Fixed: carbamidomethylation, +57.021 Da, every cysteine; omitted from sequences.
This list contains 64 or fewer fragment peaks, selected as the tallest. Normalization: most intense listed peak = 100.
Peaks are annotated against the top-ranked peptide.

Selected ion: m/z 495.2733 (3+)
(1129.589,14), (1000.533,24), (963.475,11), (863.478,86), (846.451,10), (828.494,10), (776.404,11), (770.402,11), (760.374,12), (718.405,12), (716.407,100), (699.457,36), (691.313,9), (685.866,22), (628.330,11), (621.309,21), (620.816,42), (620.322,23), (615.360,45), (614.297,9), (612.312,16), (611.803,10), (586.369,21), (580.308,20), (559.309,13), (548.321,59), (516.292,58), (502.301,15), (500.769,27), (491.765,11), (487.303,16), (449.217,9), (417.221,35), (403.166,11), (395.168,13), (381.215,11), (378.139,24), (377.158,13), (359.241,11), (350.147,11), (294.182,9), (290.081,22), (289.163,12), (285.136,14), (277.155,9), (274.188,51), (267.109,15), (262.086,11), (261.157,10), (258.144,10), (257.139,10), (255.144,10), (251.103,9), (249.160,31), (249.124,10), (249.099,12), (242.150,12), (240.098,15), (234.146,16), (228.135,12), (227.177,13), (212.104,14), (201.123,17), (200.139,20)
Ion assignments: 200.139 (internal VQ-CO), 201.123 (internal TV), 227.177 (b2), 228.135 (internal VQ), 242.150 (internal LQ), 249.099 (internal EH-H2O), 249.124 (internal FT), 257.139 (internal HF-CO), 267.109 (internal EH), 285.136 (internal HF), 289.163 (y2), 377.158 (internal QEH-H2O), 395.168 (internal QEH), 417.221 (y3), 491.765 (y8-H2O++), 500.769 (y8++), 516.292 (y4), 615.360 (y5), 620.322 (y10-H2O++), 620.816 (y10-NH3++), 685.866 (y11++), 716.407 (y6), 846.451 (y7-NH3), 863.478 (y7), 1000.533 (y8), 1129.589 (y9)
Candidate sequences:
#1 LLQEHFTVVQNR, firm, 99%
Modified residues: none | Molecular formula: C66H106N20O19 | Matched intensity: 52% | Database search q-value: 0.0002 | From protein: Glyoxylate reductase/hydroxypyruvate reductase-like (LOC113515952, A0A6J1WUH6) | Protein positions: 46-57 | Species: Galleria mellonella | Observed mass: 1482.798 Da | Residues the ladder does not order: N11-R12
Probably mixed in: CELVQALR (2+, m/z 494.77): 290.081 (b2), 359.241 (y3), 403.166 (b3), 487.303 (y4), 586.369 (y5), 699.457 (y6), 828.494 (y7)

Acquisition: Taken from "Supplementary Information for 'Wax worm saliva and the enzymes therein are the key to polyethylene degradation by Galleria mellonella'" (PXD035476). The sample originates from Galleria mellonella. Experimental condition: material: saliva; time: larva; medium: beeswax. Protein cleavage by trypsin. Note that the instrument was Q Exactive HF.